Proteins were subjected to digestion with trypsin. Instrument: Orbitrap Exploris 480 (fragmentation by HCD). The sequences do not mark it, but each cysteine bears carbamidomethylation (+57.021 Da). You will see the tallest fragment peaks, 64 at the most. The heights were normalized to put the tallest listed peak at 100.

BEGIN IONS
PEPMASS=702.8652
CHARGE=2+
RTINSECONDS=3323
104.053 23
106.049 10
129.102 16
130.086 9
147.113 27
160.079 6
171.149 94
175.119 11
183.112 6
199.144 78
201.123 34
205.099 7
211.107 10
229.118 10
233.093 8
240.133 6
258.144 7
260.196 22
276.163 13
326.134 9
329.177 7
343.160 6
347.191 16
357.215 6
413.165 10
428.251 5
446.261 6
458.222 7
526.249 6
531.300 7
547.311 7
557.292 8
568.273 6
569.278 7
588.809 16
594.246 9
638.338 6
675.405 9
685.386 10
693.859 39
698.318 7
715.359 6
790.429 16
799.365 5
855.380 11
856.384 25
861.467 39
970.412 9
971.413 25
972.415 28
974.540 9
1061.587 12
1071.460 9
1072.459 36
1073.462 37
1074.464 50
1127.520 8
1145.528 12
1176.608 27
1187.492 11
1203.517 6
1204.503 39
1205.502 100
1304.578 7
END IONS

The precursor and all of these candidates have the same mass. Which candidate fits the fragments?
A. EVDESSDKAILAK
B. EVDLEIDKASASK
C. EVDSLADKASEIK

Pick C, EVDSLADKASEIK.

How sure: firm
Interpreted peaks: 861.467 y8, 693.859 precursor-H2O(2+), 201.123 a2, 1176.608 y11, 147.113 y1, 260.196 y2, 129.102 y1-H2O, 588.809 y11(2+), 790.429 y7, 1061.587 y10, 1145.528 b11, 413.165 b4-H2O, 211.107 b2-H2O, 229.118 b2, 675.405 y6, 326.134 b3-H2O, 130.086 y1-NH3, 974.540 y9, 1127.520 b11-H2O, 531.300 y10(2+), 547.311 y5, 526.249 b5-H2O, 638.338 y12(2+), 428.251 int. LADK